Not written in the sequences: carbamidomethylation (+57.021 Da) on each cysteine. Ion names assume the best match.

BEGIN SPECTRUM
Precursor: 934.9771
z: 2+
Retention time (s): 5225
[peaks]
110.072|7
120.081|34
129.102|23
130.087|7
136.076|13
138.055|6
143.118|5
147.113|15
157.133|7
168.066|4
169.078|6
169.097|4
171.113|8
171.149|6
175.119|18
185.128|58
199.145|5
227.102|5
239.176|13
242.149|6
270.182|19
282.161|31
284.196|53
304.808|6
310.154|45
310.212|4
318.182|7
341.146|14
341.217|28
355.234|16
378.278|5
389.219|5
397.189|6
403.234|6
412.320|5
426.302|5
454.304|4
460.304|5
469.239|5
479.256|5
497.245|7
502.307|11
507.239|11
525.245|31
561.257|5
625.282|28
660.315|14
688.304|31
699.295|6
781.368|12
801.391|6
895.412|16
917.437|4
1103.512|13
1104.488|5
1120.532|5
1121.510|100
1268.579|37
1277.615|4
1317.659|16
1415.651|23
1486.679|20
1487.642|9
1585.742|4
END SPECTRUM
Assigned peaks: 147.11 is y1 +K; 625.28 is y5; 781.37 is y7 +GV; 895.41 is y8 +N; 1121.51 is y10 +PE; 561.26 is y10^2+; 1268.58 is y11 +F; 1415.65 is y12 +F; 1486.68 is y13 +A; 1585.74 is y14 +V; 185.13 is b2 +IA; 284.20 is b3 +V; 454.30 is b5 +VA; 129.10 is y1-H2O; 130.09 is y1-NH3; 1104.49 is y10-NH3; 157.13 is a2; 143.12 is int. AV-CO; 171.11 is int. AV; 171.15 is int. VV-CO; 199.15 is int. VV; 227.10 is int. PE; 270.18 is int. AVV; 318.18 is int. VAF; 341.15 is int. PEN; 341.22 is int. AVVA; 120.08 is Imm-F
First choice: IAVVAFFPENGVSDFQ[Deamidated]K
Estimated confidence: firm
PTMs: deamidation on Q16
Calculated monoisotopic mass: 1867.9356 Da
Intensity explained: 58%
Cleavages seen: 10 of 16
Source protein: Threonine synthase-like 1 (THNSL1, Q8IYQ7)
Location: 401-417
Observed mass: 1867.940 Da
Order not shown by the fragments: I1-A2, P8-E9, G11-V12, S13-Q16

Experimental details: Species of origin: Homo sapiens. Conditions of this sample: material: liver tissue; method: LC-MS/MS, Q Exactive HF. Proteolysis: trypsin. The method of fragmentation was HCD.